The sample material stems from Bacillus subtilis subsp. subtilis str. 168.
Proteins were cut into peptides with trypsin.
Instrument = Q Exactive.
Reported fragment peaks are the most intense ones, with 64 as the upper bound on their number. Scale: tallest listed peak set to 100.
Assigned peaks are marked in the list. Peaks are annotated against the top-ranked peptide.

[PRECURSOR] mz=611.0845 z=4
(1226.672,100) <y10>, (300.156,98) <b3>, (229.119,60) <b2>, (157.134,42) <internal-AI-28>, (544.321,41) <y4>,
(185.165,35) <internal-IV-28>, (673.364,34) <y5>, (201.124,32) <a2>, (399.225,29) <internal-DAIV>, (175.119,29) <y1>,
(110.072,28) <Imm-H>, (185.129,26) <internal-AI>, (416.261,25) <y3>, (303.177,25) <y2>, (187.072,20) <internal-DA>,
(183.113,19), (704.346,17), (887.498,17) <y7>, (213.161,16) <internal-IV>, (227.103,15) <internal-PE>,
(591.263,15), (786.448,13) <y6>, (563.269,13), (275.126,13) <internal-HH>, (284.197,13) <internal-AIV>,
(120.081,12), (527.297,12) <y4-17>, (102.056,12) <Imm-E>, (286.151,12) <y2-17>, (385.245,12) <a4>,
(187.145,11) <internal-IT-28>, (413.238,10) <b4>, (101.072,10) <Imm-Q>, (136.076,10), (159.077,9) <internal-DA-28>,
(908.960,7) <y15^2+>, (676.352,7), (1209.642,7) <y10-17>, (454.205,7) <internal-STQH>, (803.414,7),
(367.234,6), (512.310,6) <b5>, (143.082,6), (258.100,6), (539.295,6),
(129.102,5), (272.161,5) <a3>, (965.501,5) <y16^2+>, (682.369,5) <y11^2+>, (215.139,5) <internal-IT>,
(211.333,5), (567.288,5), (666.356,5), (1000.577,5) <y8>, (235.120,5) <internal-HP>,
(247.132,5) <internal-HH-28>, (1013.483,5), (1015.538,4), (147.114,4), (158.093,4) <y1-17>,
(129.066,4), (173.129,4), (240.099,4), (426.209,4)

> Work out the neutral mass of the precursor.
Multiplying (m/z − 1.00728) by 4 gives a neutral mass of 2440.309 Da.

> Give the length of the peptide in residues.
Residues: 21.

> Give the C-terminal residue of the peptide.
Arginine (R).

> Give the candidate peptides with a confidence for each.
IDAIVISTQHHPEITLEQIQR
Estimated probability: 0.99